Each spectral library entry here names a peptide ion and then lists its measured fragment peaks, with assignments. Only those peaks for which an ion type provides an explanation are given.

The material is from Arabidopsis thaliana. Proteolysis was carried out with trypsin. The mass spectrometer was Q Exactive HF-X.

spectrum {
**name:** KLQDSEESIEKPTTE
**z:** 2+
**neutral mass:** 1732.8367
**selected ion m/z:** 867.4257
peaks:
- 101.108 [0.03] a1
- 148.061 [0.05] y1
- 171.113 [0.06] PT-CO internal
- 199.108 [0.17] PT internal
- 203.103 [0.05] TT internal
- 226.155 [0.04] KP internal
- 231.098 [0.06] y2-H2O
- 240.135 [0.17] EK-H2O internal
- 242.186 [0.08] b2
- 249.108 [0.28] y2
- 258.145 [0.03] EK internal
- 282.145 [0.10] PTT-H2O internal
- 300.156 [0.06] PTT internal
- 350.157 [0.04] y3
- 352.234 [0.05] b3-H2O
- 370.245 [0.08] b3
- 429.199 [0.08] y4-H2O
- 447.209 [1.00] y4
- 459.209 [0.03] EESI internal
- 485.272 [0.18] b4
- 557.294 [0.08] y5-H2O
- 575.303 [0.27] y5
- 686.335 [0.04] y6-H2O
- 692.851 [0.06] b12 2+
- 701.347 [0.06] b6
- 704.346 [0.12] y6
- 743.369 [0.05] b13 2+
- 793.897 [0.06] b14 2+
- 812.377 [0.04] b7-H2O
- 817.427 [0.04] y7
- 830.387 [0.16] b7
- 858.418 [0.13] p-H2O 2+
- 858.916 [0.16] p-NH3 2+
- 899.409 [0.06] b8-H2O
- 904.463 [0.09] y8
- 917.426 [0.13] b8
- 1002.509 [0.06] a9
- 1012.495 [0.11] b9-H2O
- 1013.483 [0.05] b9-NH3
- 1030.506 [0.29] b9
- 1033.507 [0.06] y9
- 1141.538 [0.07] b10-H2O
- 1159.544 [0.37] b10
- 1162.550 [0.06] y10
- 1249.577 [0.11] y11
- 1269.642 [0.06] b11-H2O
- 1270.610 [0.04] b11-NH3
- 1287.642 [0.42] b11
- 1364.611 [0.10] y12
- 1475.637 [0.04] y13-NH3
- 1476.633 [0.04] y13-NH3 M+1
- 1492.665 [0.07] y13
- 1605.751 [0.04] y14
}
Reliability: very high